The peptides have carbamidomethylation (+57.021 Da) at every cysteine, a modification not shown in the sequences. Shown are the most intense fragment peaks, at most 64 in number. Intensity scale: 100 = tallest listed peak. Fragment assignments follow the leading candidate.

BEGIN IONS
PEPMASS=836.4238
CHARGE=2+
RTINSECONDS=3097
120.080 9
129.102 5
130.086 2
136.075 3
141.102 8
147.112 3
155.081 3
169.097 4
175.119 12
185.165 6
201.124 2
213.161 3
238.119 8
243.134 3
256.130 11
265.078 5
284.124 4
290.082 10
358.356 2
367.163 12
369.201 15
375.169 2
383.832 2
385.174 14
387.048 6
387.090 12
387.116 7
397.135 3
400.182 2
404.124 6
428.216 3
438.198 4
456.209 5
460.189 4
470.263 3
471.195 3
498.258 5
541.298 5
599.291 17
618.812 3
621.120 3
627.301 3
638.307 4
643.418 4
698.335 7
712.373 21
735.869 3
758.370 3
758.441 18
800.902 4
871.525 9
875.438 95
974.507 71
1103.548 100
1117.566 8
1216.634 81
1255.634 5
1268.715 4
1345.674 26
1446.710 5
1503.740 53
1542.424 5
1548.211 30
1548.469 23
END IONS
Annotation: 136.075 [immonium Y] | 141.102 [a2] | 155.081 [internal PG] | 169.097 [b2] | 175.119 [y1] | 238.119 [internal PGT-18] | 243.134 [internal EL] | 256.130 [internal PGT] | 369.201 [y3] | 385.174 [internal PGTE] | 428.216 [a5] | 438.198 [b5-18] | 456.209 [b5] | 498.258 [internal PGTEL] | 599.291 [y5] | 627.301 [internal PGTELE] | 698.335 [b7] | 712.373 [y6] | 800.902 [y14(2+)] | 875.438 [y7] | 974.507 [y8] | 1103.548 [y9] | 1216.634 [y10] | 1345.674 [y11] | 1446.710 [y12] | 1503.740 [y13]
First choice: APGTELEVYLTEGHR, probability 99%
PTMs: none | Chemical formula: C73H114N20O25 | Calculated mass: 1670.8264 Da | Precursor error: +4.0 ppm | Intensity explained: 71% | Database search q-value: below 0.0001 | Source protein: Aminopeptidase (FUT82_05880, A0A0B7GV72)

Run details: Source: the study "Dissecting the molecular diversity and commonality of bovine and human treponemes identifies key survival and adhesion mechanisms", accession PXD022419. Experimental condition: organism: Treponema phagedenis; material: cell pellet. Peptides were produced with trypsin as the protease. The experiment used Q Exactive as its mass spectrometer.